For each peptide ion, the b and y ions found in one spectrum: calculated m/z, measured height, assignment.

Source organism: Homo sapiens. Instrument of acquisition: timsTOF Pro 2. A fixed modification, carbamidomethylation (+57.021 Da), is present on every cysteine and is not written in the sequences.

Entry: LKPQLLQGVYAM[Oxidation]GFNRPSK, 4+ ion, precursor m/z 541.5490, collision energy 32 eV
671.832	10000 y12++
805.432	8999 y7+
580.382	6157 b5+
467.298	5630 b4+
977.614	5317 b9+
512.256	4211 y9++
952.467	4106 y8+
331.198	3157 y3+
1023.504	2632 y9+

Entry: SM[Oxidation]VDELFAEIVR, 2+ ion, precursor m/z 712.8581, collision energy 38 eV
734.420	10000 y6+
691.297	6758 b6+
578.213	4961 b5+
847.504	4734 y7+
976.546	3740 y8+

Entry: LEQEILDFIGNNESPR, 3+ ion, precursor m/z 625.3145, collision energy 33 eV
773.354	10000 y7+
602.289	8081 y5+
387.180	7217 y7++
500.235	6392 b4+
443.723	5449 y8++
371.193	5112 b3+
359.204	5073 y3+
841.430	4436 b7+
613.319	3872 b5+
488.246	3647 y4+
886.438	3120 y8+
988.499	2969 b8+
716.332	2180 y6+
1148.533	1992 y10+
1033.506	1766 y9+

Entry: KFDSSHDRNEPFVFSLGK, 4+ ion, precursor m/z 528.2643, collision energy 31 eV
608.771	10000 b10++
478.230	9517 b4+
650.387	8447 y6+
204.134	8203 y2+
780.365	7231 b13++
409.177	7041 b7++
657.297	7041 b11++
317.218	6699 y3+
551.319	6260 y5+
730.831	6118 b12++
512.279	5679 y9++
544.249	5630 b9++
894.508	5146 y8+
565.262	4321 b5+
817.348	3933 b7+
797.456	3738 y7+
404.250	3108 y4+
897.416	3010 b15++